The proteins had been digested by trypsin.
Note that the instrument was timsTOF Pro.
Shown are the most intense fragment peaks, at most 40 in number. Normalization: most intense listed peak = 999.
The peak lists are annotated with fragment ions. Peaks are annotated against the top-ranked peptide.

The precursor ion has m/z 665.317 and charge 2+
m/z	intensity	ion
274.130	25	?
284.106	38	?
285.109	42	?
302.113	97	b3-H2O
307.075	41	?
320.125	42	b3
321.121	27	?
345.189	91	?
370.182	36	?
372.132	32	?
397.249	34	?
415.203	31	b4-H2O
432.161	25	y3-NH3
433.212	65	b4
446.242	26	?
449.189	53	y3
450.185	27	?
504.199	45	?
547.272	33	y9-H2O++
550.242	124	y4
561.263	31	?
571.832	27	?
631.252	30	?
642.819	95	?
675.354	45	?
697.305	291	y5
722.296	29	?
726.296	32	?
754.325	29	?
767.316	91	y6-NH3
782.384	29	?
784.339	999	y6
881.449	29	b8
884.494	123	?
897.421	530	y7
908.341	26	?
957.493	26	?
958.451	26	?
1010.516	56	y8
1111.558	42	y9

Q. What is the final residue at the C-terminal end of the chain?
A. Arginine, written R.

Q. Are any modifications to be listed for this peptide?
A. Yes, it has carbamidomethylation on C9.

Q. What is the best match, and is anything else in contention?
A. MSTLISFTC[+57.0215]NR (99%)

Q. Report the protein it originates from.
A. Putative mannose 6-phosphate receptor-like protein C530.09c (SPBC530.09c, O59745), residues 155 to 165.

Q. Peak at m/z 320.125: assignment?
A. That peak, m/z 320.125, is b3: the first 3 residues (MST), charge 1+.

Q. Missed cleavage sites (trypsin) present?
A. Missed cleavages: none.